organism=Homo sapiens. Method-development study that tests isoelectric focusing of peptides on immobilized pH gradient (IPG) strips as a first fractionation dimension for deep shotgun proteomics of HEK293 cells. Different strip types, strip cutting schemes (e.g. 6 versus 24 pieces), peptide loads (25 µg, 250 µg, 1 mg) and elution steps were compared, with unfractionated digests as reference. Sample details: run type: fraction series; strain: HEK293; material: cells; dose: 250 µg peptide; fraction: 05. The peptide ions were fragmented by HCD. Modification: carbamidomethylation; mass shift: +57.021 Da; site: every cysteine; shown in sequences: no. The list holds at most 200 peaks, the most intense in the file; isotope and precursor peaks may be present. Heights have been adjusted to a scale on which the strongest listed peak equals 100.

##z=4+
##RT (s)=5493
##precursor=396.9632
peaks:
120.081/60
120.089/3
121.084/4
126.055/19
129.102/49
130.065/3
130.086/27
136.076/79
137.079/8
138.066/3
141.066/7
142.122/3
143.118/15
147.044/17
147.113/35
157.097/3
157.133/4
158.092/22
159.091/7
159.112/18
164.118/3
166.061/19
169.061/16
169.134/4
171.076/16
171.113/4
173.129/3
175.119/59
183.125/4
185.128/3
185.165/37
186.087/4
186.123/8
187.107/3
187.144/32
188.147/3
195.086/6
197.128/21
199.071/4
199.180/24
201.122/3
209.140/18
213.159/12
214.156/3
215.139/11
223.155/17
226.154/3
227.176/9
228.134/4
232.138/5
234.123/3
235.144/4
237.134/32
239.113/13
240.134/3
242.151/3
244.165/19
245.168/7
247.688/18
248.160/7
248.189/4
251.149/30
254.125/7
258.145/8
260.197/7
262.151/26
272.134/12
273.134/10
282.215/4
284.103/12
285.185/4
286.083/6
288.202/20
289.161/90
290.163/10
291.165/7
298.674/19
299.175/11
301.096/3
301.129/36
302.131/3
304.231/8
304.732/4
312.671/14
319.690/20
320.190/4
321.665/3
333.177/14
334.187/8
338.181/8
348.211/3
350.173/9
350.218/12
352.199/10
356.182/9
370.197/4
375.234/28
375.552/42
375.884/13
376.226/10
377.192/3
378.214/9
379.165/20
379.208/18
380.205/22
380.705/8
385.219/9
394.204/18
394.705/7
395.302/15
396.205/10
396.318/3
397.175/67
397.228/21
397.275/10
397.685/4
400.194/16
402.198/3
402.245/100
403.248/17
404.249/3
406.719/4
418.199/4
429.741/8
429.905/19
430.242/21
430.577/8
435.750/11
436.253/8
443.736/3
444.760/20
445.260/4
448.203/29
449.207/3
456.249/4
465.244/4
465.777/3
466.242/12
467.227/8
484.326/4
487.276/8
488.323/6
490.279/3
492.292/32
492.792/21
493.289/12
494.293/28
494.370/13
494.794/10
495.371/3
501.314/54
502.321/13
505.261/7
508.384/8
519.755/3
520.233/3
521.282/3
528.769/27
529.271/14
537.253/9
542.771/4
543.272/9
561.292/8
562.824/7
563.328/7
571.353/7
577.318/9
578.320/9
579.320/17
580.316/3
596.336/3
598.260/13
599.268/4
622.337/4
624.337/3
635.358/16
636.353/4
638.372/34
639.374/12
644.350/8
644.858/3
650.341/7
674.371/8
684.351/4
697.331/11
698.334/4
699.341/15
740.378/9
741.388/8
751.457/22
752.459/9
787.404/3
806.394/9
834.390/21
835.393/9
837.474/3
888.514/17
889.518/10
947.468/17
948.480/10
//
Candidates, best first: {"[-17.0265]-QSVYHVHLHVLGGR": 0.99}
Modifications: cyclisation to pyroglutamate on the N-terminus | Chemical formula: C72H109N23O18 | Monoisotopic mass: 1583.8321 Da | Error: -5.3 ppm | Share of listed intensity explained: 37% | Bond coverage: 12 of 13 | Organism: Homo sapiens | Observed mass: 1583.824 Da | Residues the ladder does not order: Q1-S2
Peak labels: 175.119: y1 | 232.138: y2 | 289.161: y3 | 402.245: y4 | 501.314: y5 | 638.372: y6 | 319.690: y6++ | 751.457: y7 | 888.514: y8 | 444.760: y8++ | 494.293: y9++ | 562.824: y10++ | 375.552: y10+++ | 644.350: y11++ | 429.905: y11+++ | 199.071: b2 | 598.260: b5 | 697.331: b6 | 834.390: b7 | 947.468: b8 | 542.771: b9++ | 158.092: y1-NH3 | 272.134: y3-NH3 | 385.219: y4-NH3 | 171.076: a2 | 806.394: a7 | 228.134: int LGG | 350.173: int SVY | 350.218: int VHL | 400.194: int VYH | 487.276: int HVHL | 537.253: int YHVH | 136.076: immonium Y | 137.079: immonium Y 13C | 290.163: y3 13C | 320.190: y6++ 13C | 375.884: y10+++ 13C | 403.248: y4 13C | 404.249: y4 13C2 | 430.242: y11+++ 13C | 430.577: y11+++ 13C2 | 445.260: y8++ 13C | 494.794: y9++ 13C | 502.321: y5 13C | 563.328: y10++ 13C | 599.268: b5 13C | 639.374: y6 13C | 698.334: b6 13C | 752.459: y7 13C | 835.393: b7 13C | 889.518: y8 13C